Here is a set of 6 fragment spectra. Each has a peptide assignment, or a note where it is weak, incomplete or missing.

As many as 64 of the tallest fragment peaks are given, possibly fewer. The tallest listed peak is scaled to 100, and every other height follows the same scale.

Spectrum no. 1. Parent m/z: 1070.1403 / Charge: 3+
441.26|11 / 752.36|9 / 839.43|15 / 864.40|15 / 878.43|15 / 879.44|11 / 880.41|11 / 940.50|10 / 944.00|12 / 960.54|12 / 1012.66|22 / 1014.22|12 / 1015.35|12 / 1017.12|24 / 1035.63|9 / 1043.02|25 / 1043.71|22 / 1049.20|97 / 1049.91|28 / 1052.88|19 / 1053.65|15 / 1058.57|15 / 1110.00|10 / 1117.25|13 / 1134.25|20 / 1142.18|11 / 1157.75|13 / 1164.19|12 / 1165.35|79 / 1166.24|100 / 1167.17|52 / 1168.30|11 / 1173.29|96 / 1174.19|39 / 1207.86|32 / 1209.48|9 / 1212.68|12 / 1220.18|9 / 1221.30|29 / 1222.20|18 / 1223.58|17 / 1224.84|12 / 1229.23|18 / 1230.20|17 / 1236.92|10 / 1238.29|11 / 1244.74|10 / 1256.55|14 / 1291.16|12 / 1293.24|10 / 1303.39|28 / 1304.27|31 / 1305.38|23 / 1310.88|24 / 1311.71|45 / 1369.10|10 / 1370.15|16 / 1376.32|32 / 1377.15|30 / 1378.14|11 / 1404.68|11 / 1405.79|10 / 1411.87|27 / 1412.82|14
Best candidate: C[Propionamide]PEAMFQPSFLGMESSGIHETSYNSIM[Oxidation]K
Est. probability: 20%
Alternative assignments: C[Propionamide]PEAMFQPSFLGM[Oxidation]ESSGIHETSYNSIMK [20%]
Identified fragments, taking the likeliest candidate: b7 878.43; y17^2 944.00; y21^2 1166.24; b10 1209.48; y24^2 1369.10; y25^2 1404.68

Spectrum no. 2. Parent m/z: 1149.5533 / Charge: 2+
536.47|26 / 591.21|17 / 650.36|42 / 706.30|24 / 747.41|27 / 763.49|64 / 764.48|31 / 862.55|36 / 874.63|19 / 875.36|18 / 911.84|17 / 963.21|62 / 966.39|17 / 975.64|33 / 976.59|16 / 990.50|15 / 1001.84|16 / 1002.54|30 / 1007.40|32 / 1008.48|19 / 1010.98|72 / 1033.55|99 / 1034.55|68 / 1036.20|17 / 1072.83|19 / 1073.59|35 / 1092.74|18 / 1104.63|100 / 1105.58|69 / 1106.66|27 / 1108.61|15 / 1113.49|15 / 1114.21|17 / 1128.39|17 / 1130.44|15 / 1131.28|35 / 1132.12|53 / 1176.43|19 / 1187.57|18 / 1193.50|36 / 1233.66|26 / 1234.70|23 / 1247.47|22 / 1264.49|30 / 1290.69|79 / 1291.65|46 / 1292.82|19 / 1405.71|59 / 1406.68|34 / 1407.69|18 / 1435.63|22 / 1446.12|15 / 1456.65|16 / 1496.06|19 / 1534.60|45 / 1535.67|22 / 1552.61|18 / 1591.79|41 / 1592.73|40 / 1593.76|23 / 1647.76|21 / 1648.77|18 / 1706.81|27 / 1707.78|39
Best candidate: LYANEDGEDGEAGNVLNYLIK selected as M+1
Est. probability: 99%
Identified fragments: y4 536.47; b5 591.21; y5 650.36; b6 706.30; y6 763.49; y6 iso1 764.48; y7 862.55; b8-17 875.36; y18^2 975.64; y8 976.59; b9-17 990.50; b9 1007.40; b9 iso1 1008.48; y19^2 1010.98; y9 1033.55; y9 iso1 1034.55; y20^2 1092.74; y10 1104.63; y10 iso1 1105.58; b11-17 1176.43; b11 1193.50; y11 1233.66; y11 iso1 1234.70; b12-17 1247.47; b12 1264.49; y12 1290.69; y12 iso1 1291.65; y13 1405.71; y13 iso1 1406.68; b14 1435.63; b15 1534.60; b15 iso1 1535.67; y15 1591.79; y15 iso1 1592.73; b16 1647.76; b16 iso1 1648.77; y16 1706.81

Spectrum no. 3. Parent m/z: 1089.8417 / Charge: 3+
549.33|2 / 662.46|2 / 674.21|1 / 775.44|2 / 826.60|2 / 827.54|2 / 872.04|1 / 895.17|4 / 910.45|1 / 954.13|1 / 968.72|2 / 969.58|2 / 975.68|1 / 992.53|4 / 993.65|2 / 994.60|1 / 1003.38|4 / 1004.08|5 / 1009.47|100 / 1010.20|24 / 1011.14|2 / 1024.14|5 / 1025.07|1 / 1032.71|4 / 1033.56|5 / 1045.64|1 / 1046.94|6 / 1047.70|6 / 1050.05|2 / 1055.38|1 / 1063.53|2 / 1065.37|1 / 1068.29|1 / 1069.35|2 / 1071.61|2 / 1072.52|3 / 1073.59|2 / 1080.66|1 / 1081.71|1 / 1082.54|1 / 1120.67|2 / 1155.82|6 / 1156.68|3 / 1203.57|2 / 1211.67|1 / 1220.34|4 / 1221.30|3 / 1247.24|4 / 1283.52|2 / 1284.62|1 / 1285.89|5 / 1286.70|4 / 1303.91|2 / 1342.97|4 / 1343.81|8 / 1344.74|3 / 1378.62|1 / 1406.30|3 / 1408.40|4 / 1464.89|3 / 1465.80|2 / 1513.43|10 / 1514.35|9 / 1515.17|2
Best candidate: AGLPNEDMEFVQ[Deamidated]FHPTGIYGAGC[Carbamidomethyl]LITEGSR
Est. probability: 85%
Alternative assignments: AGLPN[Deamidated]EDMEFVQFHPTGIYGAGC[Carbamidomethyl]LITEGSR [5%]
Identified fragments, taking the likeliest candidate: y16^2 826.60; y17^2 895.17; y18^2 968.72; y9 992.53; y9 iso1 993.65; y27^3 1009.47; y19-18^2 1024.14; b23^2 1247.24; y12 1283.52; y12 iso1 1284.62; y24^2 1343.81; y25^2 1408.40; y27^2 1513.43

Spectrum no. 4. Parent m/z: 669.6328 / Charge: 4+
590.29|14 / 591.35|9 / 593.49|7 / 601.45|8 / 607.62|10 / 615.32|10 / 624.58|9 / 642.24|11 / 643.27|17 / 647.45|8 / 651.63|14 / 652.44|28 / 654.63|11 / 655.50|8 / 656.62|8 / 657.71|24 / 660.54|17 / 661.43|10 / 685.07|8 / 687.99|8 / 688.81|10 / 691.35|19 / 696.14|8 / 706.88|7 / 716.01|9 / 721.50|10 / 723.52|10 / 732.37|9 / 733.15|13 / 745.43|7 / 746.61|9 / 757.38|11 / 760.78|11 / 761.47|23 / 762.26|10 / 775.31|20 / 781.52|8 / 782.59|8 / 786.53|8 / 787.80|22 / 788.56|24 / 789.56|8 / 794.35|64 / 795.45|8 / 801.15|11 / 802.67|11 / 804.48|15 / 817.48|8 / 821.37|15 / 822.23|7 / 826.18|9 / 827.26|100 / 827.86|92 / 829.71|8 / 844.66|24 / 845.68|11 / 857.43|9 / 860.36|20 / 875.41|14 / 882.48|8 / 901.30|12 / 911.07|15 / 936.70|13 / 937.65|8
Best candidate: PVVVNDQIVIRPIMILALTYDHR
Est. probability: 99%
Identified fragments: y4 590.29; y5 691.35; y20^3 794.35; y6 804.48; y21^3 827.26; b15^2 844.66; y7 875.41; b16^2 901.30

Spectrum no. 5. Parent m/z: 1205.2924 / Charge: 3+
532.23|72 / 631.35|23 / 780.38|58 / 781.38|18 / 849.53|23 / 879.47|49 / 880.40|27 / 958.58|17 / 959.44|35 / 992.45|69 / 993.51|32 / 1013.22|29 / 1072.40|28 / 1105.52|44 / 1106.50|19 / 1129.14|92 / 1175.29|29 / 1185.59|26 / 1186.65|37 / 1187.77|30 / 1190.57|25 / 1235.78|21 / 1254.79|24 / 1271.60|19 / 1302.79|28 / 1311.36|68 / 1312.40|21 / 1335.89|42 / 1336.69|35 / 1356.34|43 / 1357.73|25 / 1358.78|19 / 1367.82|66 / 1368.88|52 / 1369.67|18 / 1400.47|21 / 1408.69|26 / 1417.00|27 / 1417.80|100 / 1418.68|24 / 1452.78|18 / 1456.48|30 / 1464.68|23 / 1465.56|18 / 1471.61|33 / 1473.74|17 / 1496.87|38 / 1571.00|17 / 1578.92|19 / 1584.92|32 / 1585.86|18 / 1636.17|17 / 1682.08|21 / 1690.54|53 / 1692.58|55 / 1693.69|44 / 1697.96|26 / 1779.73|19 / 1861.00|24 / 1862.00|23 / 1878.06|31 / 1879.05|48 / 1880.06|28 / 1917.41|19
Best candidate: TQIETELKEIC[Carbamidomethyl]KDVLDILDNHLIVSATTGESK selected as M+1
Est. probability: 80%
Alternative assignments: TQIETELKEIC[Carbamidomethyl]KDVLDILDN[Deamidated]HLIVSATTGESK [10%]
Identified fragments, taking the likeliest candidate: y8 780.38; y8 iso1 781.38; y16^2 849.53; y9 879.47; y9 iso1 880.40; b16^2 958.58; y10 992.45; y10 iso1 993.51; y19^2 1013.22; b9 1072.40; y11 1105.52; y11 iso1 1106.50; b19^2 1129.14; b10 1185.59; b21^2 1254.79; y23^2 1271.60; b22^2 1311.36; y24^2 1335.89; b23^2 1367.82; b24-17^2 or b24-18^2 1408.69; b24^2 1417.00; y26^2 1456.48; y14 1471.61; b12 1473.74; y15 1584.92; y15 iso1 1585.86; y29^2 1636.17; b30^2 1690.54; y30^2 1692.58; y16 1697.96

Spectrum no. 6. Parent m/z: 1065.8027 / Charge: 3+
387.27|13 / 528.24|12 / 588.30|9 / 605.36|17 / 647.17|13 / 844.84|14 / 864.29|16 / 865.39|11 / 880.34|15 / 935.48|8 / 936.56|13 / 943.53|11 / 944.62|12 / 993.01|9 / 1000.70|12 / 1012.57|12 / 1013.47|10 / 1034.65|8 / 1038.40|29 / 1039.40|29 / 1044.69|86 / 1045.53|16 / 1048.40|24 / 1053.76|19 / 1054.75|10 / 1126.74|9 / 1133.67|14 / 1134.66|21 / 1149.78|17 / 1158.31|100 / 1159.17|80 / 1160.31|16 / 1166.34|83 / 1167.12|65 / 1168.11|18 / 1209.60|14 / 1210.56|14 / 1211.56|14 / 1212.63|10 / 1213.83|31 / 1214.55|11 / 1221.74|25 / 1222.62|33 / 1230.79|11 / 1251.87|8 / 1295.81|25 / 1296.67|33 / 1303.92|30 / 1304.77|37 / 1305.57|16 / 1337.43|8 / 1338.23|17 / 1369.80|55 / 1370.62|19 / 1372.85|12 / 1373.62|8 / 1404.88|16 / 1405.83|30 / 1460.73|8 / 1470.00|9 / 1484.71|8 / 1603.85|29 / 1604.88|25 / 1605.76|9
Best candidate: C[Carbamidomethyl]PEAM[Oxidation]FQPSFLGMESSGIHETSYN[Deamidated]SIMK
Est. probability: 35%
Alternative assignments: C[Carbamidomethyl]PEAM[Oxidation]FQPSFLGMESSGIHETSYNSIMK selected as M+1 [25%]
Identified fragments, taking the likeliest candidate: b3 387.27; b5 605.36; b7 880.34; y17^2 936.56; y8 944.62; y18^2 993.01; y27^3 1012.57; b20^2 1126.74; y21^2 1158.31; y22^2 1222.62; y24^2 1369.80; y26^2 1470.00

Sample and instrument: The sample is from Magallana gigas. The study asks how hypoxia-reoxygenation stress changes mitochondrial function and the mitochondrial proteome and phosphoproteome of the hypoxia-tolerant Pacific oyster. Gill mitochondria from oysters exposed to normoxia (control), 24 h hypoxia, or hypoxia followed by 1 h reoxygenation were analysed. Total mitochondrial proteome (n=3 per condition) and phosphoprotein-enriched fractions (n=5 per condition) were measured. For digestion, trypsin was used. MS2 resolution: low (0.5 m/z tolerance).